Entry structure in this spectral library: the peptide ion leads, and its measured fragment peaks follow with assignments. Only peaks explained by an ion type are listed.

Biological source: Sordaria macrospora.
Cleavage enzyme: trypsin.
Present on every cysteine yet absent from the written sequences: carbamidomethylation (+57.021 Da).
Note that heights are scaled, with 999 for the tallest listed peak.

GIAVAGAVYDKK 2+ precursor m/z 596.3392
peak 84.081 355 Imm-K-NH3
peak 86.097 698 Imm-L/I
peak 129.102 939 y1-H2O
peak 130.086 167 y1-NH3
peak 136.076 307 Imm-Y
peak 143.118 664 a2
peak 147.112 378 y1
peak 171.112 657 b2
peak 242.149 795 b3
peak 275.208 295 y2
peak 299.172 86 int(AVAG)
peak 313.222 77 a4
peak 341.219 106 b4
peak 553.299 84 y4
peak 780.426 488 y7
peak 851.467 999 y8
peak 950.527 115 y9
peak 1021.562 265 y10
Confidence: very high

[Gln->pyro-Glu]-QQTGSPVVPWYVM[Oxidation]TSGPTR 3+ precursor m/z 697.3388
peak 159.092 88 Imm-W
peak 169.133 405 int(PV-CO)
peak 197.128 624 int(PV)
peak 228.097 153 int(TGS-H2O)
peak 240.097 238 b2
peak 246.108 150 int(TGS)
peak 256.144 144 int(PW-CO)
peak 284.137 303 int(PW)
peak 296.196 193 int(PVV)
peak 323.134 89 b3-H2O
peak 324.118 75 b3-NH3
peak 341.144 165 b3
peak 380.156 113 b4-H2O
peak 398.167 92 b4
peak 430.241 190 y4
peak 447.203 172 int(PWY)
peak 467.188 270 b5-H2O
peak 485.199 214 b5
peak 517.271 250 y5
peak 546.269 120 int(VPWY)
peak 618.320 370 y6
peak 655.812 441 y11²⁺
peak 663.308 117 b7-H2O
peak 681.321 105 b7
peak 701.359 344 y7-CH4SO
peak 705.348 87 y12²⁺
peak 762.377 161 b8-H2O
peak 765.355 381 y7
peak 800.426 252 y8-CH4SO
peak 864.423 334 y8
peak 963.484 266 y9-CH4SO
peak 1027.485 397 y9
peak 1213.567 144 y10
peak 1246.620 960 y11-CH4SO
peak 1310.614 999 y11
Confidence: very high

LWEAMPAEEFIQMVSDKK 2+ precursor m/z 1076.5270
peak 159.092 26 Imm-W
peak 272.175 95 a2
peak 275.208 41 y2
peak 298.141 26 int(PAE)
peak 300.171 243 b2
peak 316.129 27 int(WE)
peak 332.126 37 int(EAM)
peak 387.165 82 int(WEA)
peak 429.214 138 b3
peak 477.267 48 y4
peak 500.251 208 b4
peak 518.208 31 int(WEAM)
peak 576.333 27 y5
peak 631.289 64 b5
peak 687.334 30 int(PAEEFI)
peak 707.373 40 y6
peak 761.385 97 y13²⁺
peak 826.899 33 y14²⁺
peak 835.437 53 y7
peak 948.510 40 y8
peak 1095.578 67 y9
peak 1224.644 46 y10
peak 1353.662 39 y11
peak 1424.703 54 y12
peak 1503.763 47 y13-H2O
peak 1521.764 999 y13
peak 1652.801 109 y14
peak 1723.837 68 y15
Confidence: very high